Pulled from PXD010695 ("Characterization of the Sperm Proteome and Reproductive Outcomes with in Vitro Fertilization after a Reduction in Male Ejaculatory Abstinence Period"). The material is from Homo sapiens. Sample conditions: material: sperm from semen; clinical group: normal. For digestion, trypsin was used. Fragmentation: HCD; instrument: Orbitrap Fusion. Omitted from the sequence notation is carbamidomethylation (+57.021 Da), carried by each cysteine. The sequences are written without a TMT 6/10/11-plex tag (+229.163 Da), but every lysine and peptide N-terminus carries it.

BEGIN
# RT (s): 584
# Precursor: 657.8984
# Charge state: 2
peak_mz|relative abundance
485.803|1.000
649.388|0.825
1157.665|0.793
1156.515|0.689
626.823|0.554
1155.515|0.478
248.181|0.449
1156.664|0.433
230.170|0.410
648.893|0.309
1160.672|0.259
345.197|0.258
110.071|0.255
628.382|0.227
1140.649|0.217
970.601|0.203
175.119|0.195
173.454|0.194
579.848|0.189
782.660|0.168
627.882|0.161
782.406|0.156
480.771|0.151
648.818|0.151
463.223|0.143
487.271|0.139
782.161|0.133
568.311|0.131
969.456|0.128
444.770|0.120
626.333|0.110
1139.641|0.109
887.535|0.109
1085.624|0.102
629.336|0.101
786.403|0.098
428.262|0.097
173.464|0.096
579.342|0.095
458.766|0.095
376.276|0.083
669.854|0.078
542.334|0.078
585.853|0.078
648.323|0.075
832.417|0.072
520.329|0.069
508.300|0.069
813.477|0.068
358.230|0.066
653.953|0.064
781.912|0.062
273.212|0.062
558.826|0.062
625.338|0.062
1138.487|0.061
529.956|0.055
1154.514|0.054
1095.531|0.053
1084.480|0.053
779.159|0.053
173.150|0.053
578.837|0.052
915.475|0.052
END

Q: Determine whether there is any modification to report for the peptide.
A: No, there is none to report.

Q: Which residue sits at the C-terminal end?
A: R, arginine.

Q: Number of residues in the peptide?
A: 8 residues in total.

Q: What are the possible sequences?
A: {"DGKQPVGR": "85%", "something else": "15%"}

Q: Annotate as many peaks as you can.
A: 175.119: y1; 230.170: whole tag; 345.197: b1; 428.262: y4; 485.803: y7^2+; 542.334: b6^2+; 648.893: parent-H2O^2+; 649.388: parent-NH3^2+; 887.535: b4; 970.601: y7

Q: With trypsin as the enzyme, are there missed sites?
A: Yes, 1: after K3.

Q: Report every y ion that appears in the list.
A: y1, y4 and y7.

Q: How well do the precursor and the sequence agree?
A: Calculated m/z: 657.8983; error: +0.1 ppm.